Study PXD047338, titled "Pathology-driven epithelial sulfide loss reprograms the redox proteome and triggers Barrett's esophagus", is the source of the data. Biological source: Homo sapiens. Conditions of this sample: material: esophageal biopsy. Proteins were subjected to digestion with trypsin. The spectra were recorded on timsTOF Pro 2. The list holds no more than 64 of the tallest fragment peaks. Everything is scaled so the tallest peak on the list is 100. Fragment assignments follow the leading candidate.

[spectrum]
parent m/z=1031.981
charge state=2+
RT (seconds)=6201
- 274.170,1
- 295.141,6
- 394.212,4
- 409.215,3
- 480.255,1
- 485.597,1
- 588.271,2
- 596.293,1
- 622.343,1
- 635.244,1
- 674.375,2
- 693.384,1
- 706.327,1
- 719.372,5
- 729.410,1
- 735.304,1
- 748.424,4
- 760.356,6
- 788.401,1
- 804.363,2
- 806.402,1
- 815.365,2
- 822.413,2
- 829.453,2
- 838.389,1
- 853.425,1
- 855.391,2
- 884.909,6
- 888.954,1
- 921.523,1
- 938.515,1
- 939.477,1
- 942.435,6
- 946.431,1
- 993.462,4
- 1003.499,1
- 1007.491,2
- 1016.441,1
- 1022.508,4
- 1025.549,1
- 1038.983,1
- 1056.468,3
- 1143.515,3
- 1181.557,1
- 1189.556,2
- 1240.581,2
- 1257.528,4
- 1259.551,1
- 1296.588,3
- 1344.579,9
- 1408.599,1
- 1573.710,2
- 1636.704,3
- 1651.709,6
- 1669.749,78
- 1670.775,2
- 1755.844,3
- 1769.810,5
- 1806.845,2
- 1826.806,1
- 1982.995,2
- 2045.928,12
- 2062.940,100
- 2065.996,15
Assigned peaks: 2062.940: p, 1669.749: y15, 1344.579: y12, 884.909: y16++, 295.141: b2, 1651.709: y15-H2O, 942.435: y8, 719.372: b6, 1257.528: y11, 394.212: b3, 1056.468: y9, 1636.704: b15-H2O, 1143.515: y10, 409.215: y3, 1007.491: b9, 855.391: y7, 588.271: b5-H2O, 806.402: b7, 480.255: y4, 788.401: b7-H2O, 838.389: y7-NH3
Best match: FFVPDISNSNSM[Oxidation]IDAFSR
Match confidence: 0.99
PTMs: oxidation on M12; Formula: C91H135N23O30S; Matched intensity: 70%; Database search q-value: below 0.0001; From protein: Calcium-activated chloride channel regulator 2 (CLCA2, Q9UQC9); Position in protein: 465-482; Observed mass: 2061.947 Da; Order taken from the database: P4-I6, M12-D14, F16-R18